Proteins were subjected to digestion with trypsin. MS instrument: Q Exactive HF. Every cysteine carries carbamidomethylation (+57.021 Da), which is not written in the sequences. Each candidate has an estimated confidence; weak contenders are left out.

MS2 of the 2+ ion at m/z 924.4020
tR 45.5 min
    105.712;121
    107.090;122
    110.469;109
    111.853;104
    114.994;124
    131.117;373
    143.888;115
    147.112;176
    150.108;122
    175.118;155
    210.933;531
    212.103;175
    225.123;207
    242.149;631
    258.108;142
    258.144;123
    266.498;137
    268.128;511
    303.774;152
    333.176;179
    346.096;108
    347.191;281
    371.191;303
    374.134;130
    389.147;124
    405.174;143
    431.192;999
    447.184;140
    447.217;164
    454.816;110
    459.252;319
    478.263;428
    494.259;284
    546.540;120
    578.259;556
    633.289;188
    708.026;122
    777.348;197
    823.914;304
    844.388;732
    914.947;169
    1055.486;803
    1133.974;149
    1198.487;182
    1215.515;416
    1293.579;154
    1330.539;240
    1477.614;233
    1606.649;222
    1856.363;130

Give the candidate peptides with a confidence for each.
#1 LQEFDCPNPNWNGEK (confidence 0.99)

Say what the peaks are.
147.11: y1
225.12: b2-17
242.15: b2
258.14: y2-18
333.18: y3
371.19: b3
405.17: internal QEF
447.22: y4
633.29: b5
844.39: y7
1055.49: y9
1198.49: b10-17
1215.52: b10
1330.54: y11
1477.61: y12
1606.65: y13

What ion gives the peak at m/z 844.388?
mz=844.388; ion=y7; description=the last 7 residues (PNWNGEK), charge 1+

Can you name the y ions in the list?
y1, y3, y4, y7, y9, y11, y12 and y13.

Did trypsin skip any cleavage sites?
Zero missed sites.